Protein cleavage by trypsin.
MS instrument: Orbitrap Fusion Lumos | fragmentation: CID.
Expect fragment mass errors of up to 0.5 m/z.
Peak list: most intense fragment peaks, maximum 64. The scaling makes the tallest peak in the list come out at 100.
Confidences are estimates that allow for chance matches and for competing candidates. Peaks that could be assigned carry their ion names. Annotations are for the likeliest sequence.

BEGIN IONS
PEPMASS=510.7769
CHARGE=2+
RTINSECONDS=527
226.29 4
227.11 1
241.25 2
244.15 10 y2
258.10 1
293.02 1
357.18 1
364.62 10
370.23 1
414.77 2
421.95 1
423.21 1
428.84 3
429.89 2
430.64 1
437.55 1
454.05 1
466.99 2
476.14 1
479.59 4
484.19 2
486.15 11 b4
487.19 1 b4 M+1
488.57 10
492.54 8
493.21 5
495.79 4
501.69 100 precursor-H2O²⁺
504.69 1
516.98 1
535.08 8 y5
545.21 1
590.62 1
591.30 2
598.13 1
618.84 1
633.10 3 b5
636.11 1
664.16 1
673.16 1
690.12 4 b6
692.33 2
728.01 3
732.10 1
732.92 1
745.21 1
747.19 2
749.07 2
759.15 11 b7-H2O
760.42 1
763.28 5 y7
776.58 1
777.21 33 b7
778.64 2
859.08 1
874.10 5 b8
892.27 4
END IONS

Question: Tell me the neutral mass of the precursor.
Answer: Subtract 1.00728 from the m/z and multiply the result by 2: 1019.539 Da.

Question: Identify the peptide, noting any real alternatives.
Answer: TRVEFGSPK
Probability: 99%
Could also be: none in contention

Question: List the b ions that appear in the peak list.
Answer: b4, b5, b6, b7 and b8.

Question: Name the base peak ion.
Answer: mz=501.69; ion=precursor-H2O²⁺; description=the whole peptide after loss of water

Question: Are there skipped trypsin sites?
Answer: The chain stayed uncut after R2, which makes 1.

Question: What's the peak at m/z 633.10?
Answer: The ion b5 gives the peak at m/z 633.10; it corresponds to the first 5 residues (TRVEF), charge 1+.